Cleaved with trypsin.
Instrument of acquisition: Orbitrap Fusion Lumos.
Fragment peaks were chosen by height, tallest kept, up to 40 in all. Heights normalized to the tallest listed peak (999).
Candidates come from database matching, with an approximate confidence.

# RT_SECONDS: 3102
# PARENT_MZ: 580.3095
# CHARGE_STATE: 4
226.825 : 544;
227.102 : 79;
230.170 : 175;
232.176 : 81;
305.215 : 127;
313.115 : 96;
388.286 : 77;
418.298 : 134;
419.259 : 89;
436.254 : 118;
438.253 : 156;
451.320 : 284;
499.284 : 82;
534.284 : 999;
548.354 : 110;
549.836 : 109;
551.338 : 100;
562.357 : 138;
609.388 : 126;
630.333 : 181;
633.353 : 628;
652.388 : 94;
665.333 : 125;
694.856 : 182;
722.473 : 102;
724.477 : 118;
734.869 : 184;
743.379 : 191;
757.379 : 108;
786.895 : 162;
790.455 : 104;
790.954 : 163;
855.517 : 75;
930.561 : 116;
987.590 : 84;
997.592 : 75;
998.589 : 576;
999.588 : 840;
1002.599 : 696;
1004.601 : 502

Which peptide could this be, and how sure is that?
#1 (+304.21)-NDVISPEFDENGRPLRR, 99%

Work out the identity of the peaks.
cleaved tag	305.215
b1	419.259
y8²⁺	499.284
b2	534.284
y10²⁺	630.333
b3	633.353
y11²⁺	694.856
y12-NH3²⁺	734.869
y12²⁺	743.379
y13²⁺	786.895

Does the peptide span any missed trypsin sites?
1; cleavage was missed after R16.